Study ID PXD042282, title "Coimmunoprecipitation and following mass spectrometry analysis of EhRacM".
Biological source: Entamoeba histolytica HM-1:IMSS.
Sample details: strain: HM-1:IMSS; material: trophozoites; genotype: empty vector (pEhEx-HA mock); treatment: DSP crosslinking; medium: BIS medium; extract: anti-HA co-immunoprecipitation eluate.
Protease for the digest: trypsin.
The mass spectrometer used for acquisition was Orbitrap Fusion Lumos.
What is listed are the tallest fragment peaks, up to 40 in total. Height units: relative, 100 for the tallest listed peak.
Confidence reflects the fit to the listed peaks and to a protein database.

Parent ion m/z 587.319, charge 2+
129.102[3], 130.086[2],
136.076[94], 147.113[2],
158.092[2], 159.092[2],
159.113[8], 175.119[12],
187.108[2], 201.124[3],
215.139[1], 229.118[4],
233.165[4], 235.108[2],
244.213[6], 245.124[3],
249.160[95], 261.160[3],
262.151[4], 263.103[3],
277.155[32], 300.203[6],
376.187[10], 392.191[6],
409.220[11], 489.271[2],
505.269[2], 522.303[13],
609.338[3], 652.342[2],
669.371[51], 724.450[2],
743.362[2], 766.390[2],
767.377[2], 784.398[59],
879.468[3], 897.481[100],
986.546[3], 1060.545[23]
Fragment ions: 175.119 is y1 +R, 262.151 is y2 +S, 409.220 is y3 +F, 522.303 is y4 +L, 669.371 is y5 +F, 784.398 is y6 +D, 897.481 is y7 +L, 1060.545 is y8 +Y, 277.155 is b2 +LY, 505.269 is b4 +LD, 158.092 is y1-17, 245.124 is y2-17, 392.191 is y3-17, 766.390 is y6-18, 767.377 is y6-17, 879.468 is y7-18, 249.160 is a2, 201.124 is int(LD-28), 229.118 is int(LD), 233.165 is int(FL-28), 235.108 is int(FS), 261.160 is int(FL), 263.103 is int(DF), 376.187 is int(LDF), 489.271 is int(LDFL), 136.076 is Y immonium
Proposed sequence: LYLDFLFSR
Confidence: secure
Close rivals: none
Theoretical neutral mass: 1172.6230 Da; Cleavages seen: 8 of 8; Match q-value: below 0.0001; Protein's organism: Entamoeba histolytica